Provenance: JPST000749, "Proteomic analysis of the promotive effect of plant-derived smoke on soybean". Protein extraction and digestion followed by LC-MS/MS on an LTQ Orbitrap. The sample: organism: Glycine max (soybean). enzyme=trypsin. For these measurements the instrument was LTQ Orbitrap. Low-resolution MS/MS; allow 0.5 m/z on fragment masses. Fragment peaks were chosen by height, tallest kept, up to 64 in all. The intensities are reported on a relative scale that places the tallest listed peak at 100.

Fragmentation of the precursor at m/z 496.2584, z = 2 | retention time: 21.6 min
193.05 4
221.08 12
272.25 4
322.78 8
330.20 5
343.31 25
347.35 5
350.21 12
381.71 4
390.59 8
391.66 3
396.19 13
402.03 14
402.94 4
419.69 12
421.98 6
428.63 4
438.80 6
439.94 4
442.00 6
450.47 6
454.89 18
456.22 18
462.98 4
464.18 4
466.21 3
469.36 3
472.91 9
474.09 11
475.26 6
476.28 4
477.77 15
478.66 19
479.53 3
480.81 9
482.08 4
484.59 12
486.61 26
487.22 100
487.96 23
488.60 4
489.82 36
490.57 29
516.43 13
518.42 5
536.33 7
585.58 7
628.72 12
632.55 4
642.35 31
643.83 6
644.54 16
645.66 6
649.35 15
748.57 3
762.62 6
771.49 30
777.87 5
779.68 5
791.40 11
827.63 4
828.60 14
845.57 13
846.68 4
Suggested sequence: YGEGEIPVK, probability 0.99
Calculated mass: 990.5022 Da | Share of listed intensity explained: 38% | Bonds covered: 6 of 8 | Neutral mass: 990.502 Da | Order not shown by the fragments: G4-E5, P7-V8
What each peak is:
193.05 4 a2
221.08 12 b2
272.25 4 none
322.78 8 none
330.20 5 none
343.31 25 y3
347.35 5 none
350.21 12 b3
381.71 4 none
390.59 8 none
391.66 3 none
396.19 13 none
402.03 14 none
402.94 4 none
419.69 12 none
421.98 6 none
428.63 4 none
438.80 6 none
439.94 4 none
442.00 6 none
450.47 6 none
454.89 18 none
456.22 18 y4
462.98 4 none
464.18 4 none
466.21 3 none
469.36 3 none
472.91 9 none
474.09 11 none
475.26 6 none
476.28 4 none
477.77 15 none
478.66 19 none
479.53 3 none
480.81 9 none
482.08 4 none
484.59 12 none
486.61 26 none
487.22 100 precursor-H2O 2+
487.96 23 none
488.60 4 none
489.82 36 none
490.57 29 none
516.43 13 none
518.42 5 none
536.33 7 b5
585.58 7 none
628.72 12 none
632.55 4 none
642.35 31 y6
643.83 6 none
644.54 16 none
645.66 6 none
649.35 15 b6
748.57 3 none
762.62 6 none
771.49 30 y7
777.87 5 none
779.68 5 none
791.40 11 none
827.63 4 none
828.60 14 y8
845.57 13 b8
846.68 4 b8 iso1